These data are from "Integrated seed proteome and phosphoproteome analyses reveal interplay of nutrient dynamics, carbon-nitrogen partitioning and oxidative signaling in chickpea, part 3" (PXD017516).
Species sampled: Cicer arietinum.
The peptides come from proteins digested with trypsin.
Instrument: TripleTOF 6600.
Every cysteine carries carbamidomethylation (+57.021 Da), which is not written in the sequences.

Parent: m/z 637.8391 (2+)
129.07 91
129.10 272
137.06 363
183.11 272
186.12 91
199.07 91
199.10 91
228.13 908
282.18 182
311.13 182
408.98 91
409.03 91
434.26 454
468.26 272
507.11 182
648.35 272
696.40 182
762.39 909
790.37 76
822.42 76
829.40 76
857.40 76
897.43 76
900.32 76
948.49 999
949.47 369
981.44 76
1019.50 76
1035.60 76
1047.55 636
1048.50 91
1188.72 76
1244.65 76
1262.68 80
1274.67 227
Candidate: LNVWNVDSSLK - near certain, 99%
Chemical formula: C57H91N15O18
Theoretical neutral mass: 1273.6667 Da
Precursor mass error: -2.4 ppm
Explained intensity: 54%
Bonds covered: 5 of 10
Protein match: Uncharacterized protein LOC101499515 (LOC101499515, A0A1S2YLM5)
Taxon: Cicer arietinum
Measured neutral mass: 1273.664 Da
Residues whose order the peaks leave open: L1-N2, V6-D7, S8-K11
Labelled peaks:
129.07 91 ?
129.10 272 ?
137.06 363 ?
183.11 272 ?
186.12 91 ?
199.07 91 ?
199.10 91 ?
228.13 908 b_2
282.18 182 ?
311.13 182 ?
408.98 91 ?
409.03 91 ?
434.26 454 y_4
468.26 272 ?
507.11 182 ?
648.35 272 y_6
696.40 182 ?
762.39 909 y_7
790.37 76 ?
822.42 76 ?
829.40 76 ?
857.40 76 ?
897.43 76 ?
900.32 76 ?
948.49 999 y_8
949.47 369 ?
981.44 76 ?
1019.50 76 ?
1035.60 76 ?
1047.55 636 y_9
1048.50 91 ?
1188.72 76 ?
1244.65 76 ?
1262.68 80 ?
1274.67 227 precursor